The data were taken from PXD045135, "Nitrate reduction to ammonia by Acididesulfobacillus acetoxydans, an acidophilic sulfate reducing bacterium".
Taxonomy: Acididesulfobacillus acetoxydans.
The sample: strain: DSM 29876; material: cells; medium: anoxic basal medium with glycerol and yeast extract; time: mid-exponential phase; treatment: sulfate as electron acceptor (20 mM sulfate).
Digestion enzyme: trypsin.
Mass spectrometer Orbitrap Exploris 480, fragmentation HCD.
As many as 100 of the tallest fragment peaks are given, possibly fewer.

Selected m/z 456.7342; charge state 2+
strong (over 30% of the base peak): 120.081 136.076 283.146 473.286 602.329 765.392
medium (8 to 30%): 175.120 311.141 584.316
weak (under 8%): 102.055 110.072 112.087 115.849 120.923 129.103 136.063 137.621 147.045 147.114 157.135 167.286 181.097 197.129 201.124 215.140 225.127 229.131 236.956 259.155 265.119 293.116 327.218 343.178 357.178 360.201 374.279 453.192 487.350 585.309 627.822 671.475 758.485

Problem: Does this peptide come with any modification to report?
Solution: The answer is no.

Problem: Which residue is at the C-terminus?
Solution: Arginine, i.e. R.

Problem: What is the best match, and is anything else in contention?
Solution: FYELNAR, probability 0.99

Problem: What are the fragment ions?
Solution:
m/z 102.055: immonium E
m/z 112.087: immonium R-NH3
m/z 120.081: immonium F
m/z 136.076: immonium Y
m/z 175.120: y1
m/z 229.131: y2-NH3
m/z 265.119: internal YE-CO
m/z 283.146: a2
m/z 293.116: internal YE
m/z 311.141: b2
m/z 343.178: y3-NH3
m/z 357.178: internal ELN
m/z 360.201: y3
m/z 473.286: y4
m/z 584.316: y5-H2O
m/z 602.329: y5
m/z 765.392: y6